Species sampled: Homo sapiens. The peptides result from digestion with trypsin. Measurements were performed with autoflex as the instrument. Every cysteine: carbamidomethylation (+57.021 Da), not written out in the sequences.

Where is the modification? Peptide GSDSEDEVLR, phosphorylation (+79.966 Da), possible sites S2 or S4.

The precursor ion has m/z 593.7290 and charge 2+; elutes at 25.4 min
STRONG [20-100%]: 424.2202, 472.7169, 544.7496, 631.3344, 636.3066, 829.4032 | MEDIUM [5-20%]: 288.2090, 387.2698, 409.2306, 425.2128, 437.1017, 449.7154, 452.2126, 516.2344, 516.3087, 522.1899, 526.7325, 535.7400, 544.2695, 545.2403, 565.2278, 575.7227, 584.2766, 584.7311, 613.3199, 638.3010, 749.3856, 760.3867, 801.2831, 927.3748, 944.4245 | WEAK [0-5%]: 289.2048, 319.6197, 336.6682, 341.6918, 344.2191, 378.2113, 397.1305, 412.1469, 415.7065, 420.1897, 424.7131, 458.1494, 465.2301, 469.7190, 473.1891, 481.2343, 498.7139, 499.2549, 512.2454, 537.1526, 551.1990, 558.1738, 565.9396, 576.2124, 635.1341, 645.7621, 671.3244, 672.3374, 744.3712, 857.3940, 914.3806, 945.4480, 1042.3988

For y_7 at 927.3748 and y_8 at 1042.3988, S4 gives a match and placement on S2 gives none. GSDS(ph)EDEVLR, with S4 as the site.

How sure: 0.99
Peak identities: {"y_3": 387.2698, "b_5-H3PO4": 458.1494, "y_8-H3PO4^2": 472.7169, "y_9-H3PO4^2": 516.2344, "y_4": 516.3087, "p-H3PO4^2": 544.7496, "y_9^2": 565.2278, "p-H2O^2": 584.7311, "y_5-H2O": 613.3199, "y_5": 631.3344, "y_6": 760.3867, "b_8-H3PO4": 801.2831, "y_7-H3PO4": 829.4032, "b_9-H3PO4": 914.3806, "y_7": 927.3748, "y_8-H3PO4": 944.4245, "y_8": 1042.3988}